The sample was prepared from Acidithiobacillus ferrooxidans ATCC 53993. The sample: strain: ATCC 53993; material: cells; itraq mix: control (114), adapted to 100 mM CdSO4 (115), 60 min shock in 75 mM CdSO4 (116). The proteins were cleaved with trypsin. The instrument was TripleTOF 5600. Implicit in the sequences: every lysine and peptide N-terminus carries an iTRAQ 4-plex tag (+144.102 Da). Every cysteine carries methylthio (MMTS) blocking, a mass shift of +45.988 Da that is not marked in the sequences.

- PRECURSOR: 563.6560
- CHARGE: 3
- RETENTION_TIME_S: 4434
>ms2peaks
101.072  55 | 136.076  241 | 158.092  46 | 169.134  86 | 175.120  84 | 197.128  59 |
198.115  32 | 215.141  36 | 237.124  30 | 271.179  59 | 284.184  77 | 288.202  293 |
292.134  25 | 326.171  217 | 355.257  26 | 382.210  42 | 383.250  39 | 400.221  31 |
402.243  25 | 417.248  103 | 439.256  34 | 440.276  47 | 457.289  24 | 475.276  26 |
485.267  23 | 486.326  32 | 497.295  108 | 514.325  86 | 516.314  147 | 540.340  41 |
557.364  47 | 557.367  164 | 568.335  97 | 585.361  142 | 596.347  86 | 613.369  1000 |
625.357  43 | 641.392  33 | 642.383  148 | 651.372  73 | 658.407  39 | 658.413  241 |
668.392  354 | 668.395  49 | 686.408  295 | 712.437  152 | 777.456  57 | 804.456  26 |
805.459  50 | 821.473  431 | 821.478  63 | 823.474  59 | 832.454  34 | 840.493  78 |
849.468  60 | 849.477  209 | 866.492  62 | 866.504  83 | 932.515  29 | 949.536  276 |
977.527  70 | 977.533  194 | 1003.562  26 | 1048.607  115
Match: RVGGATYQVPVEIR
Reliability: 0.99
Elemental formula: C72[13C]3H125N22[15N]O21; Calculated monoisotopic mass: 1687.9491 Da; Explained intensity: 64%; Cleavages seen: 10 of 13; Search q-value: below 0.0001; From protein: Small ribosomal subunit protein uS7 (rpsG, B5ELX5); Position in protein: 79-92; Species: Acidithiobacillus ferrooxidans; Observed mass: 1687.946 Da
Labelled peaks:
613.369	y5
686.408	b6
288.202	y2
949.536	a8
658.413	a6
136.076	imm Y
326.171	int PVE
712.437	y6
516.314	y4
585.361	b5
497.295	b4-NH3
417.248	y3
568.335	b5-NH3
596.347	y5-NH3
169.134	int VP-CO
514.325	b4
175.120	y1
840.493	y7
977.527	b8
821.478	a7
849.468	b7
823.474	y7-NH3
271.179	y2-NH3
197.128	int VP
101.072	imm Q
668.395	b6-H2O
440.276	b3-NH3
557.364	a5
158.092	y1-NH3
383.250	b2-NH3
439.256	int PVEI
832.454	b7-NH3
486.326	a4
400.221	y3-NH3
1003.562	y8